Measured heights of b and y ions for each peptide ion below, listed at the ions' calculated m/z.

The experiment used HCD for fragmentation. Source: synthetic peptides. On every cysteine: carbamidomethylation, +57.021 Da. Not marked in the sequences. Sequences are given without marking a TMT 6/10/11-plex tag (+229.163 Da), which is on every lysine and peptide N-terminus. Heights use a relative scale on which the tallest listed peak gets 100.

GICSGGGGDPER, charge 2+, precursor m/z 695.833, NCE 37
* 175.119: 31 = y1
* 287.192: 7 = b1
* 400.276: 7 = b2
* 401.214: 100 = y3
* 560.306: 6 = b3
* 647.338: 3 = b4
* 704.360: 2 = b5
* 744.327: 2 = y8
* 761.381: 3 = b6
* 818.403: 2 = b7
* 831.359: 2 = y9
* 875.424: 5 = b8
* 990.451: 71 = b9
* 991.390: 4 = y10
* 1216.547: 3 = b11

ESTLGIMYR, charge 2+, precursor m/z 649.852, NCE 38
* 175.119: 79 = y1
* 338.182: 8 = y2
* 359.213: 33 = b1
* 446.245: 8 = b2
* 469.223: 8 = y3
* 547.292: 21 = b3
* 582.307: 4 = y4
* 639.328: 17 = y5
* 660.377: 21 = b4
* 717.398: 100 = b5
* 752.412: 12 = y6
* 830.482: 62 = b6
* 853.460: 12 = y7
* 940.492: 42 = y8
* 961.523: 33 = b7
* 1124.586: 17 = b8

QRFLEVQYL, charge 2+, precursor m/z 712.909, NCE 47
* 132.102: 14 = y1
* 295.165: 10 = y2
* 358.229: 30 = b1
* 387.745: 19 = b4²⁺
* 452.266: 100 = b5²⁺
* 501.800: 9 = b6²⁺
* 514.330: 18 = b2
* 565.830: 5 = b7²⁺
* 661.398: 8 = b3
* 774.482: 10 = b4
* 903.525: 57 = b5
* 1002.593: 8 = b6
* 1130.652: 4 = b7

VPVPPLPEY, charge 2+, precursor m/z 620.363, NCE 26
* 182.081: 2 = y1
* 311.124: 2 = y2
* 329.239: 7 = b1
* 408.177: 58 = y3
* 525.360: 24 = b3
* 622.413: 1 = b4
* 715.366: 11 = y6
* 832.549: 100 = b6
* 1058.645: 2 = b8

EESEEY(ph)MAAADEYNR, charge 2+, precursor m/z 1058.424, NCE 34
* 175.119: 26 = y1
* 289.162: 10 = y2
* 359.213: 38 = b1
* 452.225: 31 = y3
* 488.255: 48 = b2
* 575.287: 16 = b3
* 581.268: 100 = y4
* 696.295: 15 = y5
* 704.330: 25 = b4
* 767.332: 16 = y6
* 833.373: 28 = b5
* 838.369: 17 = y7
* 909.406: 15 = y8
* 1040.447: 16 = y9
* 1076.402: 17 = b6
* 1207.443: 13 = b7
* 1278.480: 12 = b8
* 1283.476: 7 = y10
* 1349.517: 8 = b9
* 1412.519: 2 = y11
* 1420.554: 4 = b10
* 1535.581: 9 = b11
* 1628.593: 3 = y13

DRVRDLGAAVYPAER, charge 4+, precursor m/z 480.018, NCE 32
* 175.119: 9 = y1
* 236.629: 28 = y4²⁺
* 291.170: 5 = b5³⁺
* 304.162: 2 = y2
* 318.161: 9 = y5²⁺
* 345.197: 2 = b1
* 371.551: 3 = b8³⁺
* 375.199: 12 = y3
* 395.230: 24 = b9³⁺
* 428.252: 19 = b10³⁺
* 436.251: 5 = b5²⁺
* 472.251: 100 = y4
* 482.607: 7 = b11³⁺
* 521.304: 2 = b7²⁺
* 556.822: 11 = b8²⁺
* 592.341: 82 = b9²⁺
* 635.315: 21 = y5
* 641.875: 75 = b10²⁺
* 723.407: 12 = b11²⁺
* 734.383: 3 = y6

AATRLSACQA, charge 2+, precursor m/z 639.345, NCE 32
* 218.114: 28 = y2
* 301.207: 37 = b1
* 371.742: 8 = b5²⁺
* 372.244: 18 = b2
* 378.144: 25 = y3
* 415.258: 11 = b6²⁺
* 449.181: 3 = y4
* 450.777: 12 = b7²⁺
* 473.292: 9 = b3
* 530.792: 38 = b8²⁺
* 594.821: 100 = b9²⁺
* 629.393: 9 = b4
* 649.297: 3 = y6
* 900.546: 6 = b7
* 906.446: 8 = y8
* 977.483: 22 = y9
* 1060.577: 6 = b8

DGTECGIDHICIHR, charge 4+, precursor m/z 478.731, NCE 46
* 175.119: 100 = y1
* 279.150: 3 = y6³⁺
* 312.178: 28 = y2
* 345.197: 79 = b1
* 402.219: 89 = b2
* 418.221: 11 = y6²⁺
* 425.262: 19 = y3
* 475.735: 5 = y7²⁺
* 503.266: 65 = b3
* 585.293: 82 = y4
* 632.309: 29 = b4
* 698.377: 56 = y5
* 835.436: 25 = y6
* 950.463: 11 = y7

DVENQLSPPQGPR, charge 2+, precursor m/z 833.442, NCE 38
* 175.119: 8 = y1
* 272.172: 9 = y2
* 329.193: 14 = y3
* 345.197: 100 = b1
* 444.266: 31 = b2
* 457.252: 2 = y4
* 554.305: 10 = y5
* 573.308: 38 = b3
* 651.357: 61 = y6
* 687.351: 24 = b4
* 738.389: 29 = y7
* 815.410: 45 = b5
* 851.473: 17 = y8
* 928.494: 23 = b6
* 979.532: 9 = y9
* 1015.526: 29 = b7
* 1093.575: 17 = y10
* 1222.617: 13 = y11
* 1321.686: 16 = y12
* 1337.690: 1 = b10

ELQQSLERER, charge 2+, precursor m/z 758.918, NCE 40
* 175.119: 88 = y1
* 304.162: 29 = y2
* 359.213: 100 = b1
* 460.263: 18 = y3
* 472.297: 47 = b2
* 579.815: 17 = y9²⁺
* 589.305: 3 = y4
* 600.355: 47 = b3
* 607.341: 22 = b8²⁺
* 671.862: 19 = b9²⁺
* 702.389: 5 = y5
* 728.414: 40 = b4
* 789.421: 6 = y6
* 815.446: 38 = b5
* 917.480: 6 = y7
* 928.530: 21 = b6
* 1045.538: 5 = y8
* 1057.573: 31 = b7
* 1158.623: 13 = y9
* 1213.674: 7 = b8

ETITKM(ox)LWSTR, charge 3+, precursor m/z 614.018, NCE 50
* 175.119: 100 = y1
* 276.167: 22 = y2
* 359.213: 64 = b1
* 363.199: 17 = y3
* 460.260: 71 = b2
* 516.329: 40 = b5²⁺
* 549.278: 13 = y4
* 573.345: 37 = b3
* 662.362: 14 = y5
* 674.392: 29 = b4

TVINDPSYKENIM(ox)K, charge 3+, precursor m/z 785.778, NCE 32
* 331.218: 12 = b1
* 376.276: 8 = y1
* 430.286: 12 = b2
* 543.370: 8 = b3
* 657.413: 4 = b4
* 738.927: 8 = b9²⁺
* 750.438: 4 = y4
* 772.440: 100 = b5
* 792.447: 75 = y9²⁺
* 803.448: 8 = b10²⁺
* 860.470: 8 = b11²⁺
* 917.012: 4 = b12²⁺

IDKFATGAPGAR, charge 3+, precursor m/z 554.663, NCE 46
* 175.119: 100 = y1
* 200.619: 3 = y4²⁺
* 246.156: 4 = y2
* 303.178: 5 = y3
* 343.254: 24 = b1
* 400.230: 47 = y4
* 408.273: 22 = b3²⁺
* 458.281: 68 = b2
* 471.267: 12 = y5
* 481.807: 24 = b4²⁺
* 517.326: 18 = b5²⁺
* 528.289: 21 = y6
* 567.850: 18 = b6²⁺
* 596.361: 56 = b7²⁺
* 602.854: 19 = y10²⁺
* 629.337: 25 = y7
* 631.879: 18 = b8²⁺
* 660.367: 6 = y11²⁺
* 700.374: 25 = y8
* 708.916: 4 = b10²⁺
* 847.442: 22 = y9

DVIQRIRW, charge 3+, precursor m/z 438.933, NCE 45
* 205.097: 2 = y1
* 345.197: 100 = b1
* 361.198: 5 = y2
* 379.725: 1 = y5²⁺
* 421.258: 8 = b5²⁺
* 436.267: 2 = y6²⁺
* 444.266: 57 = b2
* 474.282: 6 = y3
* 477.800: 3 = b6²⁺
* 485.801: 8 = y7²⁺
* 557.350: 13 = b3
* 685.408: 3 = b4